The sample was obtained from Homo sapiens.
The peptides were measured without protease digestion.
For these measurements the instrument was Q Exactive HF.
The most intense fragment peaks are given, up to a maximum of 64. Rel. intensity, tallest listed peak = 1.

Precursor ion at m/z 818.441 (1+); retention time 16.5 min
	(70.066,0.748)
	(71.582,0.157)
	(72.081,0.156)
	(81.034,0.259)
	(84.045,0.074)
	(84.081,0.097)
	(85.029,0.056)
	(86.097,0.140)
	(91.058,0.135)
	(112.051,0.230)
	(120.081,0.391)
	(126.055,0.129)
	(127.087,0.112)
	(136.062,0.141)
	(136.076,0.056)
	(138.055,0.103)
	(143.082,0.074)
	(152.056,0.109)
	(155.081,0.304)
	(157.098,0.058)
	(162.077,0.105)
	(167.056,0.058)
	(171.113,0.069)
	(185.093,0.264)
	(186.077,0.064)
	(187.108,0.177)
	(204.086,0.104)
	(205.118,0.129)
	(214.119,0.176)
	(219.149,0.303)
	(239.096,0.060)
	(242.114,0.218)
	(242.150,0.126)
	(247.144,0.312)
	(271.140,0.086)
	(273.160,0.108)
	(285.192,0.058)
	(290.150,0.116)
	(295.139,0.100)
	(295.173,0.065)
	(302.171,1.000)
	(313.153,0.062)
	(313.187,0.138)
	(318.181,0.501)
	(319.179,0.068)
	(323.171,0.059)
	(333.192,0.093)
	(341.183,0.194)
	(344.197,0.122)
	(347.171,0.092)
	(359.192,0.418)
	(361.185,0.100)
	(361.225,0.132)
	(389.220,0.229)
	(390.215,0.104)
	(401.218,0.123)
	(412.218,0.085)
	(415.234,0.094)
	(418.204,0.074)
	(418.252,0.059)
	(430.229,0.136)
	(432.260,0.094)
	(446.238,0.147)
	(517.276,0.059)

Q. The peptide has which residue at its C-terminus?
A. V, valine.

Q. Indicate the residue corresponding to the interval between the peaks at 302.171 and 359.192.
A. The match is glycine (G): gap 57.021, residue mass 57.021.

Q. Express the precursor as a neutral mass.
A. 817.434 Da [(m/z − 1.00728) × 1].

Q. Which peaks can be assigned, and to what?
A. {"y2": 205.12, "y3": 302.17, "y4": 359.19, "y5": 430.23, "b2": 247.14, "b3": 318.18, "b4": 389.22, "b6": 517.28, "y2-H2O": 187.11, "y4-H2O": 341.18, "y5-H2O": 412.22, "a2": 219.15, "a4": 361.23, "internal GP-CO": 127.09, "internal AA": 143.08, "internal GP": 155.08, "internal PS-CO": 157.10, "internal VA": 171.11, "internal PS": 185.09, "internal AAA": 214.12, "internal GPS": 242.11, "internal VAA": 242.15, "internal AAAG": 271.14, "internal AGPS": 313.15, "internal VAAA": 313.19, "P immonium": 70.07, "V immonium": 72.08, "F immonium": 120.08}

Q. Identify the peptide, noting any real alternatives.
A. FVAAAGPSV
P(correct): 99%
Could also be: none close

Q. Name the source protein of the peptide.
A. Arf-GAP domain and FG repeat-containing protein 1 (AGFG1, P52594), residues 436 to 444.

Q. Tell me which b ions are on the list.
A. b2, b3, b4 and b6.

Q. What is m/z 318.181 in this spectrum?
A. m/z 318.181 is assigned as b3, that is, the first 3 residues (FVA), charge 1+.